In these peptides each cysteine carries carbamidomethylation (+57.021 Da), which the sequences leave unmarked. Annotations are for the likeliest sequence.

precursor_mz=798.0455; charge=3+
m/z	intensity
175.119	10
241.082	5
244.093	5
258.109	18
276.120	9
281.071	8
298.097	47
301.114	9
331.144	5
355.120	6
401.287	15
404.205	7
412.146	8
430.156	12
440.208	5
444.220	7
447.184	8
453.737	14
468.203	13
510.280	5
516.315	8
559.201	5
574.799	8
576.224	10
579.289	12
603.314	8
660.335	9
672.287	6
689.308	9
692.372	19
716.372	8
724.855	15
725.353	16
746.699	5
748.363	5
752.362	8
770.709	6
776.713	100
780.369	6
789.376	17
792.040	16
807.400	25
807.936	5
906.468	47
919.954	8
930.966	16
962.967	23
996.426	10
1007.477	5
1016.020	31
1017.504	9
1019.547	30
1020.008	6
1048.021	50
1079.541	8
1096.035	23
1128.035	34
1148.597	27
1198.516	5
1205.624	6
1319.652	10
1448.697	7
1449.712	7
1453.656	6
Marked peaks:
- y1 +R, 175.119
- y3 +IL, 401.287
- y4 +D, 516.315
- y17²⁺, 962.967
- y19²⁺ +GI, 1048.021
- y20²⁺ +C, 1128.035
- y20³⁺, 752.362
- b2 +HC, 298.097
- b3 +G, 355.120
- b4 +I, 468.203
- b18²⁺, 996.426
- y17-CH4SO²⁺, 930.966
- y19-CH4SO²⁺, 1016.020
- y20-CH4SO²⁺, 1096.035
- a4, 440.208
- precursor-CH4SO³⁺, 776.713
- precursor-H2O³⁺, 792.040
- internal CGI, 331.144
Potential peptides: {"HCGISCM(ox)VTTGGTNLRDDILR": "90%"}
PTMs: oxidation on M7 | Formula: C95H162N32O34S3 | Monoisotopic mass: 2391.1093 Da | Precursor error: +2.2 ppm | Cleavages seen: 7 of 20 | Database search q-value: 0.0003 | Protein match: ATP-dependent RNA helicase DHH1 (DHH1, P39517) | Protein positions: 140-160 | Precursor neutral mass: 2391.115 Da | Residues whose order the peaks leave open: S5-D17

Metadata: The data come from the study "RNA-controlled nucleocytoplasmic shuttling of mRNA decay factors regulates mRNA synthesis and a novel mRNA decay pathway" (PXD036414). In terms of species, the sample is from Saccharomyces cerevisiae. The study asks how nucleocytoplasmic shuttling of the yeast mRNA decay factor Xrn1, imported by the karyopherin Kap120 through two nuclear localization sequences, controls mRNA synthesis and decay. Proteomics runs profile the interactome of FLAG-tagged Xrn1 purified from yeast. FLAG-tagged Xrn1 interactome affinity purified from yeast, separated by SDS-PAGE, in-gel trypsin digestion, LC-MS/MS on Q Exactive. Sample details: treatment: anti-FLAG pull-down (bait Xrn1-FLAG); extract: SDS-PAGE in-gel tryptic digest. Digest: trypsin. Data were collected with HCD fragmentation on Q Exactive.